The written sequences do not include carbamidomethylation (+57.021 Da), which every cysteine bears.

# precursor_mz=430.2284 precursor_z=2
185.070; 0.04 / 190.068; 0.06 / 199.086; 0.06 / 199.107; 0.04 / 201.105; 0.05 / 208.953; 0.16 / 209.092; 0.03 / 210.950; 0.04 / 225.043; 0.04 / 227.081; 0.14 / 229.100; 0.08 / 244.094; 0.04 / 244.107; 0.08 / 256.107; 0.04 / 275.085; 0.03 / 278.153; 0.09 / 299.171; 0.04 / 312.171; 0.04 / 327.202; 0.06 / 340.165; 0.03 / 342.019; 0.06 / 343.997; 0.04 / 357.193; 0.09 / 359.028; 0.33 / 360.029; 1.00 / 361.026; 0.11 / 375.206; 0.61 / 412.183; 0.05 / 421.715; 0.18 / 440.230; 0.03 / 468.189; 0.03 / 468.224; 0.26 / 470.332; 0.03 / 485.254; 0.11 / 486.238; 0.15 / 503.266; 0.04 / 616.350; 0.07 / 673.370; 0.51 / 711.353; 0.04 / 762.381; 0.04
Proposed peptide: WGLQPMK
Probability correct: 0.99
Calculated monoisotopic mass: 858.4422 Da | Precursor error: +0.1 ppm | Explained intensity: 48% | Bonds covered: 5 of 6 | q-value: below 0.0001 | Protein match: biotin synthase (CTHT_0019570, G0S341) | Residues: 337-343 | Organism: Chaetomium thermophilum
Fragment assignments: 375.206 y3+; 673.370 y6+; 468.224 b4-NH3+; 421.715 precursor-NH3++; 486.238 y4-NH3+; 485.254 b4+; 278.153 y2+; 357.193 b3+; 229.100 int. PM; 244.107 b2+; 616.350 y5+; 201.105 int. PM-CO; 299.171 int. GLQ; 503.266 y4+

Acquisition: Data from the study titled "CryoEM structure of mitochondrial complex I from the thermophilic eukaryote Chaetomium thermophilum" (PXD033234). The sample was sourced from Thermochaetoides thermophila. Conditions of this sample: material: purified mitochondrial complex I. The digestion used trypsin. Fragmentation was carried out by HCD, with Orbitrap Fusion Lumos as the instrument.